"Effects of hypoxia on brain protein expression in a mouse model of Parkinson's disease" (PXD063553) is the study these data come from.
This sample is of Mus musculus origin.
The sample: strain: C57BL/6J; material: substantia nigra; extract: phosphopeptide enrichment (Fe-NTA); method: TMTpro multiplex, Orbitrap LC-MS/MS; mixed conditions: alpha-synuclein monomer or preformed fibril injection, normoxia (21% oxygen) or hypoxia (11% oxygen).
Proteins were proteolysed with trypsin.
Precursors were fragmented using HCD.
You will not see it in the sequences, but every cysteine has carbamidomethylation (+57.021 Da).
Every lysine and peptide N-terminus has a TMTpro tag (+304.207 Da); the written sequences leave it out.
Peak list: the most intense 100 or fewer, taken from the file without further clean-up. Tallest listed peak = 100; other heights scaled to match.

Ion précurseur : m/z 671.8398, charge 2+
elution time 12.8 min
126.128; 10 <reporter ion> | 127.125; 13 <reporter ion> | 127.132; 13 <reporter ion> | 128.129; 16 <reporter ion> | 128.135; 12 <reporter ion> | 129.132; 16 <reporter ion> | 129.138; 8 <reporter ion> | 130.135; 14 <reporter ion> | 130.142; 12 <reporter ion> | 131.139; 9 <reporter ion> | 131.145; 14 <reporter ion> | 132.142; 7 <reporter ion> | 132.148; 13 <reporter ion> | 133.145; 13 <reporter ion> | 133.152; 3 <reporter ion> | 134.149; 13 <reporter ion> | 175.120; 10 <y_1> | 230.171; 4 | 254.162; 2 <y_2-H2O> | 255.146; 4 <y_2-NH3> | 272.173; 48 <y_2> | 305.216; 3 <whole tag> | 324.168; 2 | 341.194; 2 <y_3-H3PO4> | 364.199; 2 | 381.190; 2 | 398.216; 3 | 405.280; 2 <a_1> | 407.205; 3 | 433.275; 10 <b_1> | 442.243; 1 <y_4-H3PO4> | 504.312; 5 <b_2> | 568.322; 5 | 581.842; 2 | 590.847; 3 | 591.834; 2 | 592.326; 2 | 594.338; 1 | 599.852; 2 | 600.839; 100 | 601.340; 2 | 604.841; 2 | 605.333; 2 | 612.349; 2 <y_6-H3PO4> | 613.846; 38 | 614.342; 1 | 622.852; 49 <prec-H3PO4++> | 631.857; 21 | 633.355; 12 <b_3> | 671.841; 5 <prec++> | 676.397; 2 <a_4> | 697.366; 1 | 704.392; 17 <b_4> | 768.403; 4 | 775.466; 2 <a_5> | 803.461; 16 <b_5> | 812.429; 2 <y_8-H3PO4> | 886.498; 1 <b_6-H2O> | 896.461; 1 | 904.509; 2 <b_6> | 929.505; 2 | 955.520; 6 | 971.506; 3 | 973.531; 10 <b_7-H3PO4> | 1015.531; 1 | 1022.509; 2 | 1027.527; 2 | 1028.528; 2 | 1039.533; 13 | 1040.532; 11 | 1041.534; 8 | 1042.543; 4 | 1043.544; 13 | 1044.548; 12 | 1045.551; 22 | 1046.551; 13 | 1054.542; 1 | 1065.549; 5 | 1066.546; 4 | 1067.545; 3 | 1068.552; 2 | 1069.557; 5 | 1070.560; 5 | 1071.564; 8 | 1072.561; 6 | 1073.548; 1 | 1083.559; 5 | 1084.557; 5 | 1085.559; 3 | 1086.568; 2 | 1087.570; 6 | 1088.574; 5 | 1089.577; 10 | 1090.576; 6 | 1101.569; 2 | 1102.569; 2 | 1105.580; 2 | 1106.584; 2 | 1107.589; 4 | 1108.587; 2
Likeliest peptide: QAEAVTS(+79.97)PR, high
Modifications: phosphorylation on S7 | Formula: C47[13C]7H93N14[15N]2O21P | Monoisotopic mass: 1341.6614 Da | Error: +2.7 ppm | Matched intensity: 48% | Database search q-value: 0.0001 | Precursor neutral mass: 1341.665 Da